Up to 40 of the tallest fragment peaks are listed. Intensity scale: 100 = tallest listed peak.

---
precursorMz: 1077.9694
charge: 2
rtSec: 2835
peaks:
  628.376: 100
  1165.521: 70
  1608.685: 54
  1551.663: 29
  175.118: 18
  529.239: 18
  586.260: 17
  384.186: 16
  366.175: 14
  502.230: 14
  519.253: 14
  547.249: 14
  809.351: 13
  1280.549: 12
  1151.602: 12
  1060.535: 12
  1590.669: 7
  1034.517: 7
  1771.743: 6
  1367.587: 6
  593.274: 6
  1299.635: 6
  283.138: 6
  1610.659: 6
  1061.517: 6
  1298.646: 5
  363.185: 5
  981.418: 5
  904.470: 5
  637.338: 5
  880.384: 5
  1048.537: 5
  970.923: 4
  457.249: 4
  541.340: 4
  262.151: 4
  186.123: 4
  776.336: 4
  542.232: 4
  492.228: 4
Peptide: TGGPAYGPSSDPSTASETESEK
Match confidence: confident, 99%
Could also be: none found
Elemental formula: C88H135N23O40
Precursor mass error: +0.3 ppm
Bonds covered: 11 of 21
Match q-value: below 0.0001
Protein match: RNA-binding protein FXR2 (Fxr2, Q9WVR4)
Location: 440-461
Order not fixed by the main ion series: T1-A5, P8-S9, P12-T14, S16-E17, S20-K22
Identified fragments: internal GGPA 283.138 | y3 363.185 | b5-18 366.175 | b5 384.186 | y4 492.228 | a6 519.253 | b6-18 529.239 | b6 547.249 | b7-18 586.260 | y5 593.274 | y15^2+ 776.336 | y7 809.351 | y8 880.384 | y11 1165.521 | y12 1280.549 | y13 1367.587 | y15 1551.663 | y16-18 1590.669 | y16 1608.685 | y17 1771.743

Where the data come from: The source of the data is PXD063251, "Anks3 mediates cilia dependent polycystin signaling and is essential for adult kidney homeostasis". Sample source (organism): Mus musculus. Recorded for this sample: strain: Pkd1 flox/flox; Pax8rtTA; TetOCre; material: primary kidney cell culture; extract: anti-Anks3 immunoprecipitate, 75 kDa gel band. The enzyme used for digestion was trypsin. Instrument: Q Exactive Plus.